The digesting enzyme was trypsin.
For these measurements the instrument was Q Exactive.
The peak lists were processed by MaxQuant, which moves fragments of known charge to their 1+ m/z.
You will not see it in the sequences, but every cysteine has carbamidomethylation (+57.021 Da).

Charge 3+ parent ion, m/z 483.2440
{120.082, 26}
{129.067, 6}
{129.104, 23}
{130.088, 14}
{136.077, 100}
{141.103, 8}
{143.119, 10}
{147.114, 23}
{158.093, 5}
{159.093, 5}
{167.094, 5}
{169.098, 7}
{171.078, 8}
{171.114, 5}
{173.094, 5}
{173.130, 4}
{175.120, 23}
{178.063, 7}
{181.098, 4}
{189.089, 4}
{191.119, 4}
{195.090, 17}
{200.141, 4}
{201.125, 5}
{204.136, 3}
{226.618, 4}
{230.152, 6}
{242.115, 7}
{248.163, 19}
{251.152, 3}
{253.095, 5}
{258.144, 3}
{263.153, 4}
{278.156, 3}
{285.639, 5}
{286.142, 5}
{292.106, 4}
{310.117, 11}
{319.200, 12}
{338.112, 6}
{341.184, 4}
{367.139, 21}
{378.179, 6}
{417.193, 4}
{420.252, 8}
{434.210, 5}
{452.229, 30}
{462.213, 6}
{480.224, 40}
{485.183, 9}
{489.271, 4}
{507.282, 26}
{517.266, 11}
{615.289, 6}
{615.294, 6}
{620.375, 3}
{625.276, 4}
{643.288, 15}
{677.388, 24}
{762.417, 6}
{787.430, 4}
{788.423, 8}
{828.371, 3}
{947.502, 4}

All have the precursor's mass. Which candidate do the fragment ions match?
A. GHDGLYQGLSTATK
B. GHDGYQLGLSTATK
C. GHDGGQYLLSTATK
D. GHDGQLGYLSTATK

Candidate A: GHDGLYQGLSTATK. Ion types: b and y; matched: 12 for A, 10 for B, 9 for C and 9 for D.

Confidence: very strong
Fragment ions: immonium Y (136.08) | b(5) (480.22) | a(5) (452.23) | y(5) (507.28) | y(7) (677.39) | y(1) (147.11) | y(1)-18 (129.10) | b(4) (367.14) | y(2) (248.16) | b(2) (195.09) | b(6) (643.29) | y(1)-17 (130.09) | y(3) (319.20) | b(3) (310.12) | int GL-28 (143.12) | y(4) (420.25) | y(8)-17 (788.42) | int ST-18 (171.08) | a(6) (615.29) | y(2)-18 (230.15) | b(5)-18 (462.21) | int GL (171.11) | int DGL (286.14) | a(2) (167.09) | int TA (173.09) | int HD (253.10) | int LS (201.13) | b(3)-18 (292.11) | y(8)-18 (787.43) | int LS-28 (173.13) | y(5)-18 (489.27) | b(6)-18 (625.28) | int ST (189.09) | b(8) (828.37)